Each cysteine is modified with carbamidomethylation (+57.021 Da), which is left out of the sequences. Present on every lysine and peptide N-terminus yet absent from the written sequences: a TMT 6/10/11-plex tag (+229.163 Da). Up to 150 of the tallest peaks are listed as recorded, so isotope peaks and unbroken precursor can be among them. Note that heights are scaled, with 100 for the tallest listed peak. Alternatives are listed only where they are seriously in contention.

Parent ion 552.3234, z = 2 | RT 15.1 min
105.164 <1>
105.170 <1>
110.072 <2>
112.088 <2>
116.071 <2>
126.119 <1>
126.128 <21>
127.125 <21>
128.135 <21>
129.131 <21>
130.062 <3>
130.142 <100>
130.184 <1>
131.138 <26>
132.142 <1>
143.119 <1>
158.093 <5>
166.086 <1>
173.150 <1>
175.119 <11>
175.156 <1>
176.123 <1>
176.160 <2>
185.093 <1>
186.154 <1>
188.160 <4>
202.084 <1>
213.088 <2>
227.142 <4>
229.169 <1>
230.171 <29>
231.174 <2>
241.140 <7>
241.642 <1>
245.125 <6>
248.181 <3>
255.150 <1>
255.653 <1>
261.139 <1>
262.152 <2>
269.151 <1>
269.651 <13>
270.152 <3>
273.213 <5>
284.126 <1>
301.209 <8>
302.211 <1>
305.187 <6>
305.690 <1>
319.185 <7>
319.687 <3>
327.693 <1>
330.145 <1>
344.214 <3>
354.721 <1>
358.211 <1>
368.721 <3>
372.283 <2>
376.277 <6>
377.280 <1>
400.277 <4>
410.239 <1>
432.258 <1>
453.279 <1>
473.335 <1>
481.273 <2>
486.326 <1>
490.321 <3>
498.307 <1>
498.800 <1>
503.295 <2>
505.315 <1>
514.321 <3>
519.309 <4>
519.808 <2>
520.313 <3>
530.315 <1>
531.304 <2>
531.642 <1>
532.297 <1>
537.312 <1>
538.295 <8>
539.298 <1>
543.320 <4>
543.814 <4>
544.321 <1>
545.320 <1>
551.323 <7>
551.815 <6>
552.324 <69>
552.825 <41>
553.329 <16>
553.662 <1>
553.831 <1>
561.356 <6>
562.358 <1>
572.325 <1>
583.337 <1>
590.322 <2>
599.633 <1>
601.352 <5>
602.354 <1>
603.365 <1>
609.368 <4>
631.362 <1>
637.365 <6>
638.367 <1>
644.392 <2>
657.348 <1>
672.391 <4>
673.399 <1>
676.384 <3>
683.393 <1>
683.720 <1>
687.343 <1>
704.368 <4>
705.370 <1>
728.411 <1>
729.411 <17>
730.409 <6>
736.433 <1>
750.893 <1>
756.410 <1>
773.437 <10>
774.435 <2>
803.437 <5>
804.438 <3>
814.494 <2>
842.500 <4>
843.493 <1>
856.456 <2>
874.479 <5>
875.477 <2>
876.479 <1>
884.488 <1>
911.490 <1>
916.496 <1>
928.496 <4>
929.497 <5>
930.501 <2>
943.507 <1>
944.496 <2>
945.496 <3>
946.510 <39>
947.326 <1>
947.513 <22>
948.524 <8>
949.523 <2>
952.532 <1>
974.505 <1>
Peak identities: 175.119: y(1) +R, 262.152: y(2) +S, 432.258: y(4) +GI, 503.295: y(5) +A, 590.322: y(6) +S, 704.368: y(7) +N, 803.437: y(8) +V, 301.209: b(1) +A, 400.277: b(2) +V, 514.321: b(3) +N, 601.352: b(4) +S, 672.391: b(5) +A, 729.411: b(6) +G, 842.500: b(7) +I, 158.093: y(1)-NH3, 245.125: y(2)-NH3, 358.211: y(3)-NH3, 687.343: y(7)-NH3, 583.337: b(4)-H2O, 273.213: a(1), 372.283: a(2), 486.326: a(3), 644.392: a(5), 543.320: parent-H2O(2+), 543.814: parent-NH3(2+), 552.324: parent(2+), 330.145: internal NSAG, 112.088: imm(R-NH3), 230.171: whole tag, 126.119: reporter, 126.128: reporter, 127.125: reporter, 128.135: reporter, 129.131: reporter, 130.142: reporter, 131.138: reporter, 132.142: reporter iso1, 176.123: y(1) iso1, 231.174: whole tag iso1, 302.211: b(1) iso1, 544.321: parent-NH3(2+) iso1, 552.825: parent(2+) iso1, 553.329: parent(2+) iso2, 553.831: parent(2+) iso3, 602.354: b(4) iso1, 673.399: b(5) iso1, 705.370: y(7) iso1, 730.409: b(6) iso1, 804.438: y(8) iso1
Hits:
1. AVNSAGISR: confident, 99%
Modifications: only the fixed ones; Monoisotopic mass: 1102.6298 Da; Explained intensity: 63%; Bonds covered: 8 of 8; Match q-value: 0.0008; Source protein: Myomesin-2 (MYOM2, P54296); Location: 459-467; Order not shown by the fragments: none

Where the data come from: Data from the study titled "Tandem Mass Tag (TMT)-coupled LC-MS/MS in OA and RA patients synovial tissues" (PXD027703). Sample species: Homo sapiens. Synovial tissue lysed in SDT buffer (SDS, Tris, DTT), trypsin digestion, TMT labelling, high pH reversed-phase fractionation into fractions, LC-MS/MS on Q Exactive. Recorded for this sample: run type: fraction series; material: synovial tissue; mixed groups: rheumatoid arthritis pools and osteoarthritis pools; extract: high pH reversed-phase peptide fraction. Proteins were proteolysed with trypsin. For these measurements the instrument was Q Exactive and fragmentation was done by HCD.